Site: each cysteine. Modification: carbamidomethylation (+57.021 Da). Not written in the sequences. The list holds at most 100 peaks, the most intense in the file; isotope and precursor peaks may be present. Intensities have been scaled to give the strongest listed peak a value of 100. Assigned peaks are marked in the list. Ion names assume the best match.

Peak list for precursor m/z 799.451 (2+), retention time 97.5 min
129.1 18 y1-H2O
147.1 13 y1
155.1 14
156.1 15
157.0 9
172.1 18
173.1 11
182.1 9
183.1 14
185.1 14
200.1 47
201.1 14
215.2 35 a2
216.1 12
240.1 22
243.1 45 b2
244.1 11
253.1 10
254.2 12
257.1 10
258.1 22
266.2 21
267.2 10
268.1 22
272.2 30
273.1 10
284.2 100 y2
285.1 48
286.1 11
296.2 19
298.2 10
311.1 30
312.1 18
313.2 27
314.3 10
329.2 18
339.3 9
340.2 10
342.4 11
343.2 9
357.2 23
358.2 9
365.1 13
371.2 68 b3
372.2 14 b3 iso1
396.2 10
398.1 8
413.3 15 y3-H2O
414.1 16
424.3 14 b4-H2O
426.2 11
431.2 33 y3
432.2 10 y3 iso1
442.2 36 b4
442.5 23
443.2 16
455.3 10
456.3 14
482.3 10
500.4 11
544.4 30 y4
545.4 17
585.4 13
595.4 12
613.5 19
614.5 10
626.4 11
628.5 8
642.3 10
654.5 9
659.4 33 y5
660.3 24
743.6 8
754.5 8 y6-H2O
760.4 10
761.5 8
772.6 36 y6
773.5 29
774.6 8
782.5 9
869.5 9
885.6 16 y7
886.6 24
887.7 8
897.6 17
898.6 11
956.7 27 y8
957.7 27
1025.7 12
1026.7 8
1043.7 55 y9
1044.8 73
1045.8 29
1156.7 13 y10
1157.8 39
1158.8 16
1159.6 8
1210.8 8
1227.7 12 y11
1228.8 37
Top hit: LEQAISALIDLFHK (confident, 99%)
Calculated monoisotopic mass: 1596.8875 Da
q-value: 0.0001
Observed mass: 1596.887 Da
Residues whose order the peaks leave open: L1-E2

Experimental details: Enzyme: trypsin. Fragment ions were generated by HCD. Low-resolution MS/MS; allow 0.5 m/z on fragment masses.